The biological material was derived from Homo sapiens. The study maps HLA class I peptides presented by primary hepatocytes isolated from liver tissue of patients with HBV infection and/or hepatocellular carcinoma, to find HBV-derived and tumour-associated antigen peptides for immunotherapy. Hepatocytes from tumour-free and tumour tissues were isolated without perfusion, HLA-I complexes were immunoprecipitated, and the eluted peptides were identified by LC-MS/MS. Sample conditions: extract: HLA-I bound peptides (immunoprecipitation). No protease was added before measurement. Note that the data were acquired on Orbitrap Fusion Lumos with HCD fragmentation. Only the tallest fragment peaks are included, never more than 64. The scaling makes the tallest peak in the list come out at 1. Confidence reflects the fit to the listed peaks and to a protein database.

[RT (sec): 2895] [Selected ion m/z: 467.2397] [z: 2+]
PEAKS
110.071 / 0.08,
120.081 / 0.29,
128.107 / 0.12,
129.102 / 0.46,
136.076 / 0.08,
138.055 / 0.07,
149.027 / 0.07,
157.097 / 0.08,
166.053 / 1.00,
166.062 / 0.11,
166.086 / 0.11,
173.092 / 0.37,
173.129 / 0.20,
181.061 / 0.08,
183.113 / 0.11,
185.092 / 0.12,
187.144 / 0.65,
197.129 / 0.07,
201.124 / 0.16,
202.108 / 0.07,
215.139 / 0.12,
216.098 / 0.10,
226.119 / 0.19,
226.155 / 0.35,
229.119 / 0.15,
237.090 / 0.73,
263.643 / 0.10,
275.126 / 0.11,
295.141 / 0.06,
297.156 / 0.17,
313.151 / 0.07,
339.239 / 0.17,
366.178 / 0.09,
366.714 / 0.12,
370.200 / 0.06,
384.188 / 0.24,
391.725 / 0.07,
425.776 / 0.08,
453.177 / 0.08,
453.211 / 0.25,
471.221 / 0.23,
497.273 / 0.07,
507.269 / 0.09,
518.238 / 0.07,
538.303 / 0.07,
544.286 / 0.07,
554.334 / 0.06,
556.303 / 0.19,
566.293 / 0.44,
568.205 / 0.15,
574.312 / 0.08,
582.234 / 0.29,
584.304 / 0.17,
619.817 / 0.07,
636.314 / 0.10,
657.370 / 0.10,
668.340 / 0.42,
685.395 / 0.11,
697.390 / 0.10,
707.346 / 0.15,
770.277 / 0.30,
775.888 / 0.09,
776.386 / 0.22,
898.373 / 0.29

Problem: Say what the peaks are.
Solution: 166.05 = y1 +M(ox); 237.09 = y2 +A; 185.09 = b2 +SP; 313.15 = b3 +Q; 384.19 = b4 +A; 471.22 = b5 +S; 584.30 = b6 +I; 697.39 = b7 +I; 173.09 = y2-CH4SO; 295.14 = b3-H2O; 366.18 = b4-H2O; 453.21 = b5-H2O; 566.29 = b6-H2O; 157.10 = a2; 297.16 = internal PQA; 497.27 = internal PQASI

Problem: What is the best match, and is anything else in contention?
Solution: SPQASIIAM(ox) (0.99)